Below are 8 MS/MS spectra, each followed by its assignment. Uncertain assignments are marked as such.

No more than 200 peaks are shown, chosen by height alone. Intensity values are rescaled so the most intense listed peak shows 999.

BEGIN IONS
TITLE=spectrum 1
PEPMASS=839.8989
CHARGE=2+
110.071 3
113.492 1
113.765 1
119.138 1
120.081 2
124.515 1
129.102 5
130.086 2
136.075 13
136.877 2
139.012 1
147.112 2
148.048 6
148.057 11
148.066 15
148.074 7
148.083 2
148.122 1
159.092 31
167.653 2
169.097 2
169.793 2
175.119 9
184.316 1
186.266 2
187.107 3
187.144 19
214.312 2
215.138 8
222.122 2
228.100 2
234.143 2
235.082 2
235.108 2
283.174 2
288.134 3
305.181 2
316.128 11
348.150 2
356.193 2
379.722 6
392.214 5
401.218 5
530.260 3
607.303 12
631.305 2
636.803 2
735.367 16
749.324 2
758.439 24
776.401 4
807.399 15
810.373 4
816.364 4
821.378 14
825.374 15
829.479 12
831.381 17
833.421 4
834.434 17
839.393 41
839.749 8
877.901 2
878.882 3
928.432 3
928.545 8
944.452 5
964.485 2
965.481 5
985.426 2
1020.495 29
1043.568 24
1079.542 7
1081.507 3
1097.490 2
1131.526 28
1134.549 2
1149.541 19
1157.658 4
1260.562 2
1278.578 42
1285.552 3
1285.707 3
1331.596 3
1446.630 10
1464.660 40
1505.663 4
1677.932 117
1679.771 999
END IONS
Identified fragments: 129.102 (y1-H2O) | 130.086 (y1-NH3) | 147.112 (y1) | 159.092 (imm(W)) | 187.144 (a2) | 215.138 (b2) | 234.143 (y2) | 305.181 (y3) | 392.214 (y4) | 401.218 (b3) | 530.260 (b4) | 607.303 (y6) | 735.367 (y7) | 831.381 (parent-NH3^2) | 834.434 (y8) | 1020.495 (y10) | 1131.526 (y11-H2O) | 1149.541 (y11) | 1260.562 (y12-H2O) | 1278.578 (y12) | 1446.630 (y13-H2O) | 1464.660 (y13)
Peptide call: TLWET[Formyl]GEVQSQSASK (confidence 90%)
Formula: C71H111N19O28; Mass error: -0.8 ppm; From protein: Lymphocyte-specific protein 1 (Lsp1, P19973); Position in protein: 256-270; Organism: Mus musculus; Observed mass: 1677.783 Da

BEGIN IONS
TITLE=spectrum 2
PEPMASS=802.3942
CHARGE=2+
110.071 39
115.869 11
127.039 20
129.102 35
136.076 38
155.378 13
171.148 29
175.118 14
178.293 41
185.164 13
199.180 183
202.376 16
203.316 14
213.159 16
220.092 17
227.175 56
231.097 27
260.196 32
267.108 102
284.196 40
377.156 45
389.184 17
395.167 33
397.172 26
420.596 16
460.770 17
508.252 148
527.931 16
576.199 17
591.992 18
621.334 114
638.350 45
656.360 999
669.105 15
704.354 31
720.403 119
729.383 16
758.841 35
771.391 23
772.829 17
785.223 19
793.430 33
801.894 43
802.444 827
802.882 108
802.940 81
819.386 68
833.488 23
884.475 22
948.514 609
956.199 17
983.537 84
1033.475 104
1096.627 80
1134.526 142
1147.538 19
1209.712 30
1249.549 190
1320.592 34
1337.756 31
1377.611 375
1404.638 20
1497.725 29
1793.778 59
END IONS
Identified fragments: 175.118 (y1) | 199.180 (a2) | 227.175 (b2) | 284.196 (b3) | 704.354 (y6) | 819.386 (y7) | 1033.475 (y9) | 1134.526 (y10) | 1249.549 (y11) | 1320.592 (y12) | 1377.611 (y13)
Peptide call: ILGADTS[Formyl]VDLEETGR (confidence 85%)
Formula: C66H110N18O28; Mass error: +0.1 ppm; From protein: ATP synthase F(1) complex subunit alpha, mitochondrial (Atp5f1a, Q03265); Position in protein: 59-73; Organism: Mus musculus; Observed mass: 1602.774 Da

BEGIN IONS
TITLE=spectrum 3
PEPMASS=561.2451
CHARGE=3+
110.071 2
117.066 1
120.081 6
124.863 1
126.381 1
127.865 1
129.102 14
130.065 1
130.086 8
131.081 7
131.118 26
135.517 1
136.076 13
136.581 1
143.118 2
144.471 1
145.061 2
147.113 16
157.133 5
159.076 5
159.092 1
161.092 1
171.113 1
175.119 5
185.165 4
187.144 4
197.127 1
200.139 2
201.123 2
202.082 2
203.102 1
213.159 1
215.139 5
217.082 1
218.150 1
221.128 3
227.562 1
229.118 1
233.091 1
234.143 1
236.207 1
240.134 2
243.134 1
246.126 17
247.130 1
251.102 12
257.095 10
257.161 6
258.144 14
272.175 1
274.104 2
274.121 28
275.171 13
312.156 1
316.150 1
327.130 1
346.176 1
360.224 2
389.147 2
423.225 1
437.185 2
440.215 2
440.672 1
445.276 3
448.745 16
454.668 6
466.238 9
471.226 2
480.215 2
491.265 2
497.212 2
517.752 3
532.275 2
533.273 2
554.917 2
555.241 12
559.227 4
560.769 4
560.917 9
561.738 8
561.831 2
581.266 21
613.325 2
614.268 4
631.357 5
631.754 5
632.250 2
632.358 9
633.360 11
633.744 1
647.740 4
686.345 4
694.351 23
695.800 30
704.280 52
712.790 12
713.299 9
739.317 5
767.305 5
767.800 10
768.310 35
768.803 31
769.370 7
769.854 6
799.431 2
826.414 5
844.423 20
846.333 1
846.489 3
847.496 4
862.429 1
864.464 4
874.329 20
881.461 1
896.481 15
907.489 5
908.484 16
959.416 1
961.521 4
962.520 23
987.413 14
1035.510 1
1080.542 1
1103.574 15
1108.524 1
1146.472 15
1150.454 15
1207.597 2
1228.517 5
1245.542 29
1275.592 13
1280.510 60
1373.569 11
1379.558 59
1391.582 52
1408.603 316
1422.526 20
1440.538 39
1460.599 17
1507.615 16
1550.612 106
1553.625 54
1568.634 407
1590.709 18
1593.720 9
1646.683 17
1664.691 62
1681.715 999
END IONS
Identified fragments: 129.102 (y1-H2O) | 130.086 (y1-NH3) | 136.076 (imm(Y)) | 147.113 (y1) | 246.126 (a2) | 247.130 (a2 isotope) | 257.161 (y2-H2O) | 258.144 (y2-NH3) | 274.121 (b2) | 275.171 (y2) | 437.185 (b3) | 532.275 (y4) | 555.241 (parent-H2O^3) | 614.268 (y10-H2O^2) | 695.800 (y11-H2O^2) | 1146.472 (y9) | 1150.454 (b9) | 1228.517 (y10-NH3) | 1245.542 (y10) | 1391.582 (y11-NH3) | 1408.603 (y11) | 1550.612 (y12-H2O) | 1568.634 (y12) | 1681.715 (parent)
Peptide call: LC[Carbamidomethyl]YVGYNIEQEQK, carrying a calcium ion in place of two protons (+37.947 Da) at an undetermined site (confidence 90%)
Observed mass: 1680.713 Da

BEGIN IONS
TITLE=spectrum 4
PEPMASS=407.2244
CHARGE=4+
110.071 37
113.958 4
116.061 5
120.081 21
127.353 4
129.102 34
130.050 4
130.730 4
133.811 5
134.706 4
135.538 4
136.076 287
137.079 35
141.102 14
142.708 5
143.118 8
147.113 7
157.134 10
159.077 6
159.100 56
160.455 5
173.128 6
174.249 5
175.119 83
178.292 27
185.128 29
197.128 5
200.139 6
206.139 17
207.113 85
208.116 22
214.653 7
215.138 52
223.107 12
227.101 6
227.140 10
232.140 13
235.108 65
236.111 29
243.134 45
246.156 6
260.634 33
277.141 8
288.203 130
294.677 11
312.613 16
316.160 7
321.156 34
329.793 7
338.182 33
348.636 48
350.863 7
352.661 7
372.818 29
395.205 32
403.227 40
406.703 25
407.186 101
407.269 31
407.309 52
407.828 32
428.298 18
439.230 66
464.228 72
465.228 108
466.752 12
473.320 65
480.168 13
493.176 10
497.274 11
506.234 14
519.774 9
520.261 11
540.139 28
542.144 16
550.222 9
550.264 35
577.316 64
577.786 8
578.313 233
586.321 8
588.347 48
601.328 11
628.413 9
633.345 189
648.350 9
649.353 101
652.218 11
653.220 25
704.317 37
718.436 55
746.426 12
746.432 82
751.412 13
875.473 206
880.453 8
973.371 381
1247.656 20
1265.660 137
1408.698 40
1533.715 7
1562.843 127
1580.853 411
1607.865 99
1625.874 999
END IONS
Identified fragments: 110.071 (imm(H)) | 136.076 (imm(Y)) | 137.079 (imm(Y) isotope) | 175.119 (y1) | 260.634 (b4^2) | 277.141 (b2-NH3) | 288.203 (y2) | 294.677 (y4^2) | 473.320 (y3) | 497.274 (y7^2) | 519.774 (b8^2) | 520.261 (b4) | 588.347 (y4) | 633.345 (b5) | 718.436 (a6) | 746.432 (b6) | 751.412 (y5) | 875.473 (b7) | 880.453 (y6) | 1625.874 (parent)
Peptide call: HRPELIEYDK[Carbamidomethyl]LR (confidence 75%)
Observed mass: 1624.868 Da

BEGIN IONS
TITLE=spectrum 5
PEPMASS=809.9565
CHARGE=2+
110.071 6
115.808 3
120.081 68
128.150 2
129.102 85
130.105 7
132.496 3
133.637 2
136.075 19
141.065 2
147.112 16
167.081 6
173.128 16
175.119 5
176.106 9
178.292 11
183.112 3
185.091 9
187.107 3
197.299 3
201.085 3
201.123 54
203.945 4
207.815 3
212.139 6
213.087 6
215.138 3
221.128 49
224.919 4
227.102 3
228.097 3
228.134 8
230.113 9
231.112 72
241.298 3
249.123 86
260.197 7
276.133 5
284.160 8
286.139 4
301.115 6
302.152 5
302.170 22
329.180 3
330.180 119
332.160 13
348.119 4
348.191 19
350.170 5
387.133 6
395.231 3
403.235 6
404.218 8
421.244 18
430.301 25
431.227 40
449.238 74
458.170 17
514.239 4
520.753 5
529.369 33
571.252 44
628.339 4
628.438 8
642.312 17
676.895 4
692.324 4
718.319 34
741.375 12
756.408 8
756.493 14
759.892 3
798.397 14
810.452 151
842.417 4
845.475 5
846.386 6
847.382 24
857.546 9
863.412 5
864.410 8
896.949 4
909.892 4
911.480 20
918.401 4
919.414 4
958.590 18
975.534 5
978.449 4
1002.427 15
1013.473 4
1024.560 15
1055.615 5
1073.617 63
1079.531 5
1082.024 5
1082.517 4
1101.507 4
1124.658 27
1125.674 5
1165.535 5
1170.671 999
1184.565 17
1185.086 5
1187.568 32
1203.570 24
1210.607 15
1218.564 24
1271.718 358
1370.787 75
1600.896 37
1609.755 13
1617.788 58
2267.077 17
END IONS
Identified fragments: 120.081 (imm(F)) | 129.102 (y1-H2O) | 130.105 (y1-H2O isotope) | 147.112 (y1) | 173.128 (internal TV-CO) | 183.112 (internal TV-H2O) | 185.091 (internal PS[Formyl]-CO) | 201.123 (internal TV) | 213.087 (internal PS[Formyl]) | 221.128 (a2) | 228.134 (internal QV) | 230.113 (internal TQ) | 231.112 (b2-H2O) | 249.123 (b2) | 260.197 (y2) | 284.160 (internal TVT-H2O) | 302.170 (internal TVT) | 329.180 (internal TQV) | 330.180 (b3-H2O) | 348.191 (b3) | 421.244 (a4) | 430.301 (y4) | 431.227 (b4-H2O) | 449.238 (b4) | 529.369 (y5) | 628.438 (y6) | 642.312 (internal PS[Formyl]TTQV) | 676.895 (y13-H2O^2) | 756.493 (y7) | 857.546 (y8) | 863.412 (b8) | 958.590 (y9) | 1055.615 (y10-H2O) | 1073.617 (y10) | 1170.671 (y11) | 1271.718 (y12) | 1370.787 (y13)
Peptide call: FTVTPS[Formyl]TTQVVGILK (confidence 85%)
Formula: C74H123N17O23; Mass error: +0.4 ppm; From protein: F-actin-capping protein subunit alpha-2 (Capza2, P47754); Position in protein: 179-193; Organism: Mus musculus; Observed mass: 1617.898 Da

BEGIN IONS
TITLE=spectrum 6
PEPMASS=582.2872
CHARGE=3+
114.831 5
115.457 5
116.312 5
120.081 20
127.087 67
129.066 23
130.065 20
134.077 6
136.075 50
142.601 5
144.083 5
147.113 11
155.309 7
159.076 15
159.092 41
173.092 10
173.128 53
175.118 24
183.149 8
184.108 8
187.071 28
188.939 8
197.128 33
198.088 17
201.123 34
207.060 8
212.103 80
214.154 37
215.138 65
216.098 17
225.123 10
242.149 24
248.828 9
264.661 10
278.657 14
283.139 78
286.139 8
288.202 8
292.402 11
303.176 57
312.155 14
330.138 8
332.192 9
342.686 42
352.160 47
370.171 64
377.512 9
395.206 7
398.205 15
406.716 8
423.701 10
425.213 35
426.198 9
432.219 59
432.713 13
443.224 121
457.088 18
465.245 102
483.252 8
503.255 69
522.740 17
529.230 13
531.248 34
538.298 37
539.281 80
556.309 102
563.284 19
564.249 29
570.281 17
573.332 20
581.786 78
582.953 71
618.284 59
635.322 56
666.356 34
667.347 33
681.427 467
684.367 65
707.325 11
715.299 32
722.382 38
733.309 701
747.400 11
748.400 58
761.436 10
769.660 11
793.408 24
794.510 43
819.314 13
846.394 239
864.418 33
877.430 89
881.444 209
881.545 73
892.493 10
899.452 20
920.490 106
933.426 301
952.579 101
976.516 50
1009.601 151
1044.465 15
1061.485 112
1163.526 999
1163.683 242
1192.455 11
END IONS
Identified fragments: 159.076 (internal DA-CO) | 173.128 (internal IS-CO) | 175.118 (y1) | 187.071 (internal DA) | 198.088 (internal QS-H2O) | 201.123 (internal IS) | 214.154 (a2) | 216.098 (internal QS) | 225.123 (b2-NH3) | 242.149 (b2) | 303.176 (y2) | 312.155 (b3-NH3) | 423.701 (y7^2) | 425.213 (b4-H2O) | 426.198 (b4-NH3) | 432.219 (y3) | 443.224 (b4) | 503.255 (y4) | 531.248 (y9^2) | 538.298 (b5-H2O) | 539.281 (b5-NH3) | 556.309 (b5) | 618.284 (y5) | 666.356 (b6-H2O) | 684.367 (b6) | 715.299 (y6-H2O) | 733.309 (y6) | 846.394 (y7) | 881.444 (b8-H2O) | 899.452 (b8) | 933.426 (y8) | 1044.465 (y9-NH3) | 1061.485 (y9)
Peptide call: QISNLQQSIS[Formyl]DAEQR (confidence 90%)
Formula: C70H117N23O29; Mass error: +0.6 ppm; From protein: Keratin, type II cytoskeletal 1 (KRT1, P04264); Position in protein: 418-432; Organism: Homo sapiens; Observed mass: 1743.840 Da

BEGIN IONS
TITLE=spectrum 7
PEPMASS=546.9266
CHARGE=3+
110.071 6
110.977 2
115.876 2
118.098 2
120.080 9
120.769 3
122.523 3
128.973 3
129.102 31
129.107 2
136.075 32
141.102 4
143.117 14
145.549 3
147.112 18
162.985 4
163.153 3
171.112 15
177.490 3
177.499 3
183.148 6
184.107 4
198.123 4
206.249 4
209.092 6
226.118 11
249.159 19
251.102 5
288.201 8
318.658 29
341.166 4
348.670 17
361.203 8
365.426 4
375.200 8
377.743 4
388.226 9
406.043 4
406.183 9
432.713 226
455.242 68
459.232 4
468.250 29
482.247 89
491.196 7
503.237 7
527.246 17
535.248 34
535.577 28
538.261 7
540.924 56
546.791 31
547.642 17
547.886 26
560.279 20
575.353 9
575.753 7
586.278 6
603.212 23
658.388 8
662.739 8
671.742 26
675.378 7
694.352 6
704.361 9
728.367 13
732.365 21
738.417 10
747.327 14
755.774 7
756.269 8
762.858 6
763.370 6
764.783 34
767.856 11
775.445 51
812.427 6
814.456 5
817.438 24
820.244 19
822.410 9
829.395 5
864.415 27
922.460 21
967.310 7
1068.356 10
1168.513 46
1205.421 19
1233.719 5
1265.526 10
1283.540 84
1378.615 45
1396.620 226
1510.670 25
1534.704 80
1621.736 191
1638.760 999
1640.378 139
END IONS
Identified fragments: 129.102 (y1-H2O) | 147.112 (y1) | 226.118 (b2-NH3) | 318.658 (y5^2) | 540.924 (parent-H2O^3) | 762.858 (y12^2) | 1265.526 (b10) | 1378.615 (b11) | 1396.620 (y11) | 1638.760 (parent)
Peptide call: NKE[Carbamidomethyl]QLSDMMMINK (confidence 10%) or NKEQLSDM[Carbamidomethyl]MMINK (confidence 5%) or NKEQLSD[Carbamidomethyl]MMMINK (confidence 5%) or NKEQLSDMMM[Carbamidomethyl]INK (confidence 5%)
Positional isomers that this scan does not fully resolve.
Observed mass: 1637.758 Da

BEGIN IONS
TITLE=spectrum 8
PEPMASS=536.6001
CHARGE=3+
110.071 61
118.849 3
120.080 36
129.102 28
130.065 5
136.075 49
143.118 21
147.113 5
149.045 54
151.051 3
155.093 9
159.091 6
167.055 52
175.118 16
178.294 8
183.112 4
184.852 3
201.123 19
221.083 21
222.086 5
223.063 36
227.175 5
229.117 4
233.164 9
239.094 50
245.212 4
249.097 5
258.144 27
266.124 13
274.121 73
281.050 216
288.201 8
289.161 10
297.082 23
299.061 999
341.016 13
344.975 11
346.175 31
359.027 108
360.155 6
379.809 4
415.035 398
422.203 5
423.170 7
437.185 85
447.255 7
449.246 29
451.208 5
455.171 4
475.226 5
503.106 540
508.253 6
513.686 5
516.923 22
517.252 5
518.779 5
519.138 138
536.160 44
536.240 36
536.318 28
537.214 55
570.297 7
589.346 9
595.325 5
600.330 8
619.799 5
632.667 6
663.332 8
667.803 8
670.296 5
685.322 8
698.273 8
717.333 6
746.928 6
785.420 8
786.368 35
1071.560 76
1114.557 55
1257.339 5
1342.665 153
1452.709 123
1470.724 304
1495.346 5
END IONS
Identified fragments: none made
Peptide call: unidentified
Observed mass: 1606.778 Da

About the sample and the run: Source species: Mus musculus. The study identifies proteins interacting with the coinhibitory receptor PD-1 in primary mouse CD4+ effector T cells by affinity purification of endogenously Twin-Strep-tagged PD-1 followed by mass spectrometry. Cells from PD-1-OST knock-in mice and from wild-type control mice were left unstimulated or treated with pervanadate for 2, 5 or 15 min, in three independent biological replicates. Short-term expanded CD4+ T cells were lysed in n-dodecyl-β-maltoside buffer. Affinity purification was on Strep-Tactin beads with D-biotin elution, then tryptic digestion. Analysis was on an Orbitrap Fusion Lumos using DDA HCD for the spectral library and SWATH-MS for quantification. Proteins were cut into peptides with trypsin. Data were collected on Orbitrap Fusion Lumos. Fragment peaks have been charge-reduced to 1+ wherever their charge could be determined.